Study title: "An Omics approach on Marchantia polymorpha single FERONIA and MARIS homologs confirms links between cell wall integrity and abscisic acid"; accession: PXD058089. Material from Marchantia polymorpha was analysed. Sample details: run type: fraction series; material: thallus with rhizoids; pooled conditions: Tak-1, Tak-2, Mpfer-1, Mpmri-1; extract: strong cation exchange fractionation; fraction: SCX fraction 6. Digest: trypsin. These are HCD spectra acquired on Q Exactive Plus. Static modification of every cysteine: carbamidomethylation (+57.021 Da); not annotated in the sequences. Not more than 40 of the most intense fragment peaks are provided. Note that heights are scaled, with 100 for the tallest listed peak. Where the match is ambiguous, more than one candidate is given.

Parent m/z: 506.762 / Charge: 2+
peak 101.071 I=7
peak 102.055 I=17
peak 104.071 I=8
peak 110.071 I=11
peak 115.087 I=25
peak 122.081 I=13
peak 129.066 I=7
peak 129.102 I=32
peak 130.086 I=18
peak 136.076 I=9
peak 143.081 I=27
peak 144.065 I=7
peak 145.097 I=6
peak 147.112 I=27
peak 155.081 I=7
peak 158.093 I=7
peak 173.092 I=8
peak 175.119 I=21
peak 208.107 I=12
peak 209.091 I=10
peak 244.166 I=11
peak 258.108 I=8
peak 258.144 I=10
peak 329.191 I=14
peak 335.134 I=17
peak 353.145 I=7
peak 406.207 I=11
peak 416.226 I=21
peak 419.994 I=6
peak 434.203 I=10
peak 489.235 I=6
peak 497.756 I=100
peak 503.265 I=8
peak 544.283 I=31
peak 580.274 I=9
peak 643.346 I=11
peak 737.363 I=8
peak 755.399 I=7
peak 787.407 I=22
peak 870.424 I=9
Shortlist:
1) QPGSVQSPGR 99%
Theoretical neutral mass: 1011.5098 Da
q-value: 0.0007
Measured neutral mass: 1011.509 Da
Assigned peaks:
175.119: y1+ +R
329.191: y3+ +PG
416.226: y4+ +S
544.283: y5+ +Q
643.346: y6+ +V
787.407: y8+ +GS
158.093: y1-NH3+
208.107: b2-H2O+
209.091: b2-NH3+
353.145: b4-NH3+
580.274: b6-NH3+
101.071: a1+
497.756: p-H2O++
155.081: internal-PG